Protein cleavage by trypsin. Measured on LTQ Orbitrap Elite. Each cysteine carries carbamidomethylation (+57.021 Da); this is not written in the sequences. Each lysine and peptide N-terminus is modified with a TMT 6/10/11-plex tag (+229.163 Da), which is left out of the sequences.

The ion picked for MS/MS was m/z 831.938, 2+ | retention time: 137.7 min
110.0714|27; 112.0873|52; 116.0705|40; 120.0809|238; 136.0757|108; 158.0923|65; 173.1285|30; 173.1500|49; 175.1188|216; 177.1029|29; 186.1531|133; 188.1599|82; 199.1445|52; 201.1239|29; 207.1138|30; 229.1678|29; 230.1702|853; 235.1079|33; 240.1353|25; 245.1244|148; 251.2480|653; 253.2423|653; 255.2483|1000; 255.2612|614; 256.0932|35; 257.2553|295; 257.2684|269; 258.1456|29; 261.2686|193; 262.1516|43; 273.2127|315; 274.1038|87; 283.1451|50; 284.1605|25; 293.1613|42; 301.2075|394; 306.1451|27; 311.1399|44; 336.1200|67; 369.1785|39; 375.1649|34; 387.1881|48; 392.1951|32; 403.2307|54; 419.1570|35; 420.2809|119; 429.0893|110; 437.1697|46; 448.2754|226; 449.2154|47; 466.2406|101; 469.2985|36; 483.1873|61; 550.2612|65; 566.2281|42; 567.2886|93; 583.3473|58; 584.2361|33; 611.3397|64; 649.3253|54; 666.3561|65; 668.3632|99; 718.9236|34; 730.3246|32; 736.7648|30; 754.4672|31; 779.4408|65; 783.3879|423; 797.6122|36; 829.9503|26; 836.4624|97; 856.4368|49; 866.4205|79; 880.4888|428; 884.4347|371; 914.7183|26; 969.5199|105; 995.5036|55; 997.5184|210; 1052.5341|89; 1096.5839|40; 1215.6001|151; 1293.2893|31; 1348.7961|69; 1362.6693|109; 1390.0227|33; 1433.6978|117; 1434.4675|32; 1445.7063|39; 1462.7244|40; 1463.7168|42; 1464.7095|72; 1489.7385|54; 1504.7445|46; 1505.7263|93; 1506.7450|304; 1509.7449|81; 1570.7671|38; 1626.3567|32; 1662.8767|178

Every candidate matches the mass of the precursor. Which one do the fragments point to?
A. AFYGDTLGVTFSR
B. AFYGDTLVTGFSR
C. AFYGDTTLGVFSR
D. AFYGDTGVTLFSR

The answer is B. Looking at matched b and y ions, we get 16 for A, 18 for B, 14 for C and 14 for D.

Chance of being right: 99%
Peak labels: Imm-R-NH3 = 112.09, Imm-F = 120.08, Imm-Y = 136.08, y1-NH3 = 158.09, y1 = 175.12, cleaved tag = 230.17, int. VTG-H2O = 240.14, y2-NH3 = 245.12, int. GDT-H2O = 256.09, int. VTG = 258.15, y2 = 262.15, a1 = 273.21, int. GDT = 274.10, b1 = 301.21, int. TGF = 306.15, int. YGD = 336.12, int. GDTL = 387.19, y3-NH3 = 392.20, a2 = 420.28, int. YGDT = 437.17, b2 = 448.28, y4-NH3 = 449.22, y4 = 466.24, int. FYGD = 483.19, y5-NH3 = 550.26, y5 = 567.29, a3 = 583.35, b3 = 611.34, y6-NH3 = 649.33, y6 = 666.36, b4 = 668.36, y7 = 779.44, b5 = 783.39, a6 = 856.44, b6-H2O = 866.42, y8 = 880.49, b6 = 884.43, a7 = 969.52, b7 = 997.52, y10 = 1052.53, b8 = 1096.58, y11 = 1215.60, y12 = 1362.67, precursor = 1662.88